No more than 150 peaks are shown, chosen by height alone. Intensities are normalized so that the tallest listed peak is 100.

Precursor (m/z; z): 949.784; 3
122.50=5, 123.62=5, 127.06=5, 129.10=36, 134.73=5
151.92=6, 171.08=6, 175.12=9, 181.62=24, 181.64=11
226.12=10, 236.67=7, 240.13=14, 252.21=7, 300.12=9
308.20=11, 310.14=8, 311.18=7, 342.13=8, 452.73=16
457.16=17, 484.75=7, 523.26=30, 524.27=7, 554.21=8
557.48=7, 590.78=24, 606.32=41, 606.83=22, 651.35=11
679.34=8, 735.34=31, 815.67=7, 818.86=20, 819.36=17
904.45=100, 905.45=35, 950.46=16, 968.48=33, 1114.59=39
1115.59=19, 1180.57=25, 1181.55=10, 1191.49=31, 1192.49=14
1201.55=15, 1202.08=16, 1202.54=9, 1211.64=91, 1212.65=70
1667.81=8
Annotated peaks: 904.45 y7, 1211.64 y10, 1212.65 y10+i, 606.32 y10(2+), 1114.59 y9, 905.45 y7+i, 968.48 b9, 523.26 internal-PGRPD, 1180.57 b11, 590.78 b11(2+), 606.83 y10(2+)+i, 818.86 b15(2+), 1115.59 y9+i, 819.36 b15(2+)+i, 457.16 internal-DPED, 452.73 y7(2+), 1201.55 y21(2+), 308.20 internal-PPI, 226.12 y3(2+), 300.12 b3-H2O, 175.12 y1, 1667.81 y14, 342.13 internal-DPE, 679.34 y5, 554.21 internal-PDPED, 310.14 internal-PDP, 484.75 b9(2+), 524.27 internal-PGRPD+i, 171.08 b2-H2O
Candidates, best first:
#1 TSEKPGRPDPDPEDDPPIPQEVFER: probable, 90%
PTMs: none
Elemental formula: C123H187N33O45
Theoretical neutral mass: 2846.3359 Da
Protein match: Uncharacterized protein PAM68-like (At5g52780, Q9LTD9)
Protein positions: 55-79
Protein's organism: Arabidopsis thaliana
Neutral mass: 2846.330 Da

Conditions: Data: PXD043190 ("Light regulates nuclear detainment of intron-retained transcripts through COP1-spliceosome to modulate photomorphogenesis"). Sample organism: Arabidopsis thaliana. Recorded for this sample: genotype: DCS2 overexpression (YFP tag); treatment: immunoprecipitation bait DCS2 (YFP tag). Cleaved with trypsin. For these measurements the instrument was Orbitrap Fusion and fragmentation was done by HCD.